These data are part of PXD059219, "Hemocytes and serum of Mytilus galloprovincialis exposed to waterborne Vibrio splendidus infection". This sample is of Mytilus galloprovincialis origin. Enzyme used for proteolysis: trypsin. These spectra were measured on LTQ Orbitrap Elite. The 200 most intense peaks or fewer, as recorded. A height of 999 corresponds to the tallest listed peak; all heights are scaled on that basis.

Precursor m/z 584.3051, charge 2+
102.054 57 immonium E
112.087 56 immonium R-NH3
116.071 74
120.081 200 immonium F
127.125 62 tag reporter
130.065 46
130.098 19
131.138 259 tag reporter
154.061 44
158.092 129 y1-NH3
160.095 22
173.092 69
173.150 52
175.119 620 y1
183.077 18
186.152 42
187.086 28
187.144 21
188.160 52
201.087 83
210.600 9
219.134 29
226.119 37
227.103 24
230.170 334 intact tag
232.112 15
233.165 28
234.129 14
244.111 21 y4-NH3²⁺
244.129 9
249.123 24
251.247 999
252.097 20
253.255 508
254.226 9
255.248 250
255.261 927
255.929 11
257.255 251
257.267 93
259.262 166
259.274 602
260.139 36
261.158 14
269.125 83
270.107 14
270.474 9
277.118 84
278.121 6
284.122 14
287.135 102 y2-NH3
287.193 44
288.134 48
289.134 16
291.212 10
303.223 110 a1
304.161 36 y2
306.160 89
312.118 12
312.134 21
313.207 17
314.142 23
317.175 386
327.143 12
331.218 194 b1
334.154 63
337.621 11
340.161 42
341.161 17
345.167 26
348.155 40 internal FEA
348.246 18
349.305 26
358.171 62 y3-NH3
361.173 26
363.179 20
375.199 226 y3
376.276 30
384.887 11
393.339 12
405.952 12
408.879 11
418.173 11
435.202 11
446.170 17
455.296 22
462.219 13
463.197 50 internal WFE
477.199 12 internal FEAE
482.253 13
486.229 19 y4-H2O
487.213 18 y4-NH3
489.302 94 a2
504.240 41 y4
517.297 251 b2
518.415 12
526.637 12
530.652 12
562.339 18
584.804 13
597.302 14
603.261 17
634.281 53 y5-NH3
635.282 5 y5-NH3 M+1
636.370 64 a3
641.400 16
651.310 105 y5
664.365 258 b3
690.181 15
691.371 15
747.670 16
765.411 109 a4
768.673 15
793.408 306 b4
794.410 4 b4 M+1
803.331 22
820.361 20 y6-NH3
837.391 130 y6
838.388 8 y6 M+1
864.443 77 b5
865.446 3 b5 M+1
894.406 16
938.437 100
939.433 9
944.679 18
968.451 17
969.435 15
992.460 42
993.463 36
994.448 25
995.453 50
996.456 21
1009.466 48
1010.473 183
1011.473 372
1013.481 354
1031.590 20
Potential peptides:
#1 [+229.1629]-TWFEAER, 99%
Mods: a TMT 6/10/11-plex tag on the N-terminus
Calculated mass: 1166.5923 Da
Mass error: +2.9 ppm
Cleavages seen: 6 of 6
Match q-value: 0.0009
Taxon: Mytilus galloprovincialis
Precursor neutral mass: 1166.596 Da
Order taken from the database: none